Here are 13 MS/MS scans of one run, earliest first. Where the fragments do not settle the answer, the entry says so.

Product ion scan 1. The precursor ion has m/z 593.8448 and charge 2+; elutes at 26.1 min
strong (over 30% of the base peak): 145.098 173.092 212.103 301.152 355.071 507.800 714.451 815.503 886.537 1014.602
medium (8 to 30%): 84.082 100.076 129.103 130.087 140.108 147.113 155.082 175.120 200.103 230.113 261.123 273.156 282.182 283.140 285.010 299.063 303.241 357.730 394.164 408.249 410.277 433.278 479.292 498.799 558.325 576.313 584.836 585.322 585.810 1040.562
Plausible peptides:
1. ATGAATPK[Propionyl]KSAK, probability 85%
Mass error: +2.8 ppm
Backbone bonds with an ion: 8 of 11
Observed mass: 1185.675 Da
Fragment ions: immonium K-NH3 84.082, y1-H2O 129.103, y1-NH3 130.087, a2 145.098, y1 147.113, b2-H2O 155.082, b2 173.092, int GAA 200.103, b3-H2O 212.103, b3 230.113, a4 273.156, int PK[Propionyl] 282.182, b4-H2O 283.140, b4 301.152, y6++ 357.730, y7++ 408.249, int PK[Propionyl]K 410.277, y4 433.278, y9++ 479.292, y10-H2O++ 498.799, y10++ 507.800, y11++ 558.325, precursor-H2O++ 584.836, precursor-NH3++ 585.322, y6 714.451, y7 815.503, y8 886.537, y10 1014.602, b11 1040.562

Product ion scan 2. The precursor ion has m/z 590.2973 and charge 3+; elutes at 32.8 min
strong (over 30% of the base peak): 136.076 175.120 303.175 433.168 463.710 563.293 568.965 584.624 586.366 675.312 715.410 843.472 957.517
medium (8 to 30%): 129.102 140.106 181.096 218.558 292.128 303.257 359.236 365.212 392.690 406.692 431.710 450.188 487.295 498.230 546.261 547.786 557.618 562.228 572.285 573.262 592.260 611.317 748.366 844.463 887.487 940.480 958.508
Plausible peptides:
1. RM[Oxidation]EELHNQEVQK[Propionyl]R, probability 90%
Mass error: +0.8 ppm
Backbone bonds with an ion: 9 of 12
Observed mass: 1767.870 Da
Fragment ions: y1 175.120, y2 359.236, b6++ 406.692, b7++ 463.710, y3 487.295, b4-CH4SO 498.230, y8++ 547.786, b4 562.228, precursor-CH4SO+++ 568.965, precursor-NH3+++ 584.624, y4 586.366, b9++ 592.260, b5-CH4SO 611.317, b5 675.312, y5 715.410, y6 843.472, y7-NH3 940.480, y7 957.517

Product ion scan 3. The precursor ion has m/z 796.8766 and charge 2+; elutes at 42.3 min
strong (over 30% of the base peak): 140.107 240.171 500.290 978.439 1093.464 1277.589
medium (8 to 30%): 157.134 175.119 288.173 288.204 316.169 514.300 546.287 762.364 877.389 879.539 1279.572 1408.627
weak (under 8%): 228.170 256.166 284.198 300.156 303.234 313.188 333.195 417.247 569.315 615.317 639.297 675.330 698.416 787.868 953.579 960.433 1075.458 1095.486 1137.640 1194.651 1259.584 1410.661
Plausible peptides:
1. K[Propionyl]MK[Propionyl]DTDSEEEIR, probability 80%
2. [Propionyl]-KMK[Propionyl]DTDSEEEIR, probability 5%
The doubt is over which residue is modified.
Observed mass: 1591.739 Da
Fragment ions (first sequence): a1 157.134, y1 175.119, a2 288.173, y2 288.204, int K[Propionyl]D 300.156, b2 316.169, y3 417.247, b3 500.290, y4 546.287, b4 615.317, y10++ 639.297, y5 675.330, y6 762.364, precursor-H2O++ 787.868, y7 877.389, y8-H2O 960.433, y8 978.439, y9-H2O 1075.458, y9 1093.464, y10-H2O 1259.584, y10 1277.589, y11 1408.627

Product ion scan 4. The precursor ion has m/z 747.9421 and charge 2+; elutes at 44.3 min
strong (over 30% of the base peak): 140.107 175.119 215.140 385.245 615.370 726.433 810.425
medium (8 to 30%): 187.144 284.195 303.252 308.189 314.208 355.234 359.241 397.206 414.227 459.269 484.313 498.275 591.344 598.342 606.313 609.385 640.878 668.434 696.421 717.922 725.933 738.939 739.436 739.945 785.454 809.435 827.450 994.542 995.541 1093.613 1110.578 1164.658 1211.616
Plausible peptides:
1. TLVAVK[Propionyl]PDGVQRR, probability 90%
Mass error: +1.2 ppm
Backbone bonds with an ion: 8 of 12
Observed mass: 1493.870 Da
Fragment ions: y1 175.119, a2 187.144, b2 215.140, int VK[Propionyl] 284.195, b3 314.208, int AVK[Propionyl] 355.234, b4 385.245, int K[Propionyl]PD 397.206, y7++ 414.227, b5 484.313, y10++ 591.344, y5-NH3 598.342, y5 615.370, y11++ 640.878, b6 668.434, precursor-H2O++ 738.939, precursor-NH3++ 739.436, y7-H2O 809.435, y7-NH3 810.425, y7 827.450, y8-NH3 994.542, y8-NH3 iso1 995.541, y9-NH3 1093.613, b11 1164.658

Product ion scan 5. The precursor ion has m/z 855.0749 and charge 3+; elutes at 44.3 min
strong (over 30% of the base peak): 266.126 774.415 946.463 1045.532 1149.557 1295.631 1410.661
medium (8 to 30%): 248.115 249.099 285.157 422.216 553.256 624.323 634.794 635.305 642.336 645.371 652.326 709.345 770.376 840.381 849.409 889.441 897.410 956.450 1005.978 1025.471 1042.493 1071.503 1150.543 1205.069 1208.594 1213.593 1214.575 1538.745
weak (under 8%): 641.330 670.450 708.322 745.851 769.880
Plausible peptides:
1. HQGVMVGMGQKDSYVGDEAQSK[Propionyl]R, probability 90%
Mass error: +2.9 ppm
Backbone bonds with an ion: 17 of 22
Observed mass: 2562.203 Da
Fragment ions: b2-H2O 248.115, b2-NH3 249.099, b2 266.126, int QGV 285.157, b4 422.216, b5 553.256, b12++ 634.794, b6-NH3 635.305, y5 645.371, b6 652.326, b7 709.345, y13++ 769.880, y13++ iso1 770.376, y6 774.415, b8 840.381, precursor-NH3+++ 849.409, y7 889.441, b9 897.410, y8 946.463, y17++ 956.450, y18++ 1005.978, b10 1025.471, y9 1045.532, y19++ 1071.503, y21++ 1149.557, y22-NH3++ 1205.069, y10 1208.594, y22++ 1213.593, y11 1295.631, y12 1410.661, y13 1538.745

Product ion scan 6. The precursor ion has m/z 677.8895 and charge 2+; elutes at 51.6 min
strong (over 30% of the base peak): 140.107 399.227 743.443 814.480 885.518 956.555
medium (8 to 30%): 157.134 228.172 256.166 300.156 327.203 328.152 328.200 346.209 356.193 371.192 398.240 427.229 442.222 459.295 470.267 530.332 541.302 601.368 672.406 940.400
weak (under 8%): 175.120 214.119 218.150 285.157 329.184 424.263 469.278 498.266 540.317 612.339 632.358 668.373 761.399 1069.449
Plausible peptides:
1. VDK[Propionyl]AAAAAAALQAK, probability 90%
Mass error: +2.1 ppm
Backbone bonds with an ion: 10 of 13
Observed mass: 1353.764 Da
Fragment ions: int AAA 214.119, y2 218.150, int K[Propionyl]A-CO 228.172, int K[Propionyl]A 256.166, int AAAA 285.157, int DK[Propionyl] 300.156, int K[Propionyl]AA 327.203, y3-H2O 328.200, y3-NH3 329.184, y3 346.209, int DK[Propionyl]A 371.192, int K[Propionyl]AAA 398.240, b3 399.227, y4 459.295, b4 470.267, y5 530.332, b5 541.302, y6 601.368, b6 612.339, y7 672.406, y8 743.443, y9 814.480, y10 885.518, y11 956.555

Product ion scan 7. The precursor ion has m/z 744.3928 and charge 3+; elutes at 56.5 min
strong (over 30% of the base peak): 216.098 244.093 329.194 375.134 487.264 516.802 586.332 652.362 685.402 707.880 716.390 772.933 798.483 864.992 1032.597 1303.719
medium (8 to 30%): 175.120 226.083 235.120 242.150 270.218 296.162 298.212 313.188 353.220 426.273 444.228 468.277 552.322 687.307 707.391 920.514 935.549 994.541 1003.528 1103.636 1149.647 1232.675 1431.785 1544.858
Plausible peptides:
1. NEMQK[Propionyl]LQAEAPHIVVGTPGR, probability 90%
Mass error: +1.7 ppm
Backbone bonds with an ion: 16 of 19
Observed mass: 2230.157 Da
Fragment ions: y1 175.120, a2 216.098, b2-H2O 226.083, int PH 235.120, int LQ 242.150, b2 244.093, int K[Propionyl]L-CO 270.218, int K[Propionyl]L 298.212, int QK[Propionyl] 313.188, y3 329.194, b3 375.134, int QK[Propionyl]L 426.273, int MQK[Propionyl] 444.228, y9++ 468.277, y5 487.264, y10++ 516.802, y11++ 552.322, y6 586.332, y13++ 652.362, y7 685.402, y14-H2O++ 707.391, y14-NH3++ 707.880, y14++ 716.390, y15++ 772.933, y8 798.483, y16++ 864.992, y17-NH3++ 920.514, y9 935.549, y18++ 994.541, y10 1032.597, y11 1103.636, y12 1232.675, y13 1303.719, y14 1431.785, y15 1544.858

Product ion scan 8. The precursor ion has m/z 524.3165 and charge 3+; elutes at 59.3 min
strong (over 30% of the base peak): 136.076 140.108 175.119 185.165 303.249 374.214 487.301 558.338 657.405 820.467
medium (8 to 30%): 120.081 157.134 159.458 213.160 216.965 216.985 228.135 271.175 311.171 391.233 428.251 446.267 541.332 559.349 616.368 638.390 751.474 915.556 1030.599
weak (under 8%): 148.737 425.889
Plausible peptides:
1. IVGSK[Propionyl]PLYVALAQR, probability 90%
Mass error: +2.2 ppm
Backbone bonds with an ion: 9 of 13
Observed mass: 1569.928 Da
Fragment ions: immonium Y 136.076, y1 175.119, a2 185.165, b2 213.160, b5++ 271.175, y3 374.214, int VGSK[Propionyl] 428.251, y4 487.301, b5 541.332, y5 558.338, b6 638.390, y6 657.405, b7 751.474, y7 820.467, y9 1030.599

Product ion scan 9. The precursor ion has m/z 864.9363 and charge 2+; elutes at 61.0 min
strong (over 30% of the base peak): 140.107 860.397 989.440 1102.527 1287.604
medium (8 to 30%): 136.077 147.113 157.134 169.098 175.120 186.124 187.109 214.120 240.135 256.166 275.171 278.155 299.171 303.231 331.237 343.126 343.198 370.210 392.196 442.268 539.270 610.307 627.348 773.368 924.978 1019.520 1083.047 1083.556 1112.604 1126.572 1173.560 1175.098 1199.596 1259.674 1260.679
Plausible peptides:
1. VSAK[Propionyl]NALESYAFNMK, probability 90%
Mass error: +1.6 ppm
Backbone bonds with an ion: 12 of 14
Observed mass: 1727.858 Da
Fragment ions: immonium Y 136.077, y1 147.113, b2-H2O 169.098, b2 187.109, b3-H2O 240.135, int AK[Propionyl] 256.166, y2 278.155, int K[Propionyl]N 299.171, int SAK[Propionyl] 343.198, int AK[Propionyl]N 370.210, y3 392.196, b4 442.268, y4 539.270, y5 610.307, b6 627.348, y6 773.368, y7 860.397, y8 989.440, y9 1102.527, y10 1173.560, y11 1287.604

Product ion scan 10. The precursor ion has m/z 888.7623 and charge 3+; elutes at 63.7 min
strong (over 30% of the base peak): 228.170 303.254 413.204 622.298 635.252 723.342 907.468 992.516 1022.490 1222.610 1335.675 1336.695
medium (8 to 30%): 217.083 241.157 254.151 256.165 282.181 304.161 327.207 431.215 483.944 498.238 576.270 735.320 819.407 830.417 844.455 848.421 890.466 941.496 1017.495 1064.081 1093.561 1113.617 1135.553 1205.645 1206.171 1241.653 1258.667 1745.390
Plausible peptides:
1. TDITYPAGFM[Oxidation]DVISIDK[Propionyl]TGENFR isolated at M+2, probability 40%
Observed mass: 2663.265 Da (M+2 peak)
Fragment ions: b2 217.083, b4-H2O 413.204, b4 431.215, b5-H2O 576.270, y5 622.298, int PAGFM[Oxidation]D 635.252, y6 723.342, y7 907.468, y8 1022.490, y10 1222.610, y11 1335.675

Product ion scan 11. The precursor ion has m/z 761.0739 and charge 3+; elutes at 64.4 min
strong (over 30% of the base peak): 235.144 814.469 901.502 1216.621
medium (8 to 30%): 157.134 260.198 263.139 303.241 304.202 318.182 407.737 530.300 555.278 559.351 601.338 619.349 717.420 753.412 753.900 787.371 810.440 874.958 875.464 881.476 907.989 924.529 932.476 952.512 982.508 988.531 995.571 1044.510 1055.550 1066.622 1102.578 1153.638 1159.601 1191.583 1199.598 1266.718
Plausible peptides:
1. YVASYLLAALGGNSSPSAK[Propionyl]DIK, probability 90%
Mass error: -0.1 ppm
Backbone bonds with an ion: 13 of 21
Observed mass: 2280.200 Da
Fragment ions: a2 235.144, y2 260.198, b2 263.139, y7++ 407.737, int PSAK[Propionyl]D 555.278, y4 559.351, y6 717.420, b7 810.440, y7 814.469, b8 881.476, y8 901.502, b9 952.512, y9 988.531, y10 1102.578, y11 1159.601, y12-NH3 1199.598, y12 1216.621

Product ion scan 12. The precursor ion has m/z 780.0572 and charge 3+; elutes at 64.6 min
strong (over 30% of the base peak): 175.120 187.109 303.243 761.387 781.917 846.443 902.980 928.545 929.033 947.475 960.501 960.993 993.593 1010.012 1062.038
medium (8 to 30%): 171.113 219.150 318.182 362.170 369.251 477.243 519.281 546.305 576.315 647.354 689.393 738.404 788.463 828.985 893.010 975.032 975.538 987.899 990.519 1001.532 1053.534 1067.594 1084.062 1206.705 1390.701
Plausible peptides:
1. DVSDEK[Propionyl]LRDYIWNTLNSGR isolated at M+1, probability 40%
Observed mass: 2337.150 Da (M+1 peak)
Fragment ions: y1 175.120, a2 187.109, y5 546.305, y6 647.354, y7 761.387, y8 947.475, y15++ 960.993, b16++ 1010.012, y17-NH3++ 1053.534, y17++ 1062.038, b11 1390.701

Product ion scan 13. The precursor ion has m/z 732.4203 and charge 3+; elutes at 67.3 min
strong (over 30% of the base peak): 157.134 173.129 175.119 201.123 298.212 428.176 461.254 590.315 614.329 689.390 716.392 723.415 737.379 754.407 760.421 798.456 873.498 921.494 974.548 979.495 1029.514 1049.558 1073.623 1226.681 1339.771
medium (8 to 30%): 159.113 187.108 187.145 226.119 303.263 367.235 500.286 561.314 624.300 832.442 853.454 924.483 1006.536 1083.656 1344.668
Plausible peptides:
1. SLPQSDPVLK[Propionyl]VTLAVSDLQK isolated at M+1, probability 40%
Observed mass: 2194.239 Da (M+1 peak)
Fragment ions: a2 173.129, b2 201.123, int PQSD 428.176, b10++ 561.314, y5 590.315, int PQSDPV 624.300, y6 689.390, y7 760.421, y8 873.498, y9 974.548, y10 1073.623

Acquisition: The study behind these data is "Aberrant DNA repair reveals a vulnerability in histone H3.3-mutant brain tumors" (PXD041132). The biological source of the sample is Homo sapiens. Recorded for this sample: strain: U2OS; material: cells (histone gel bands from total extract). Digestion protease: trypsin. MS/MS on Q Exactive HF, fragmentation by HCD.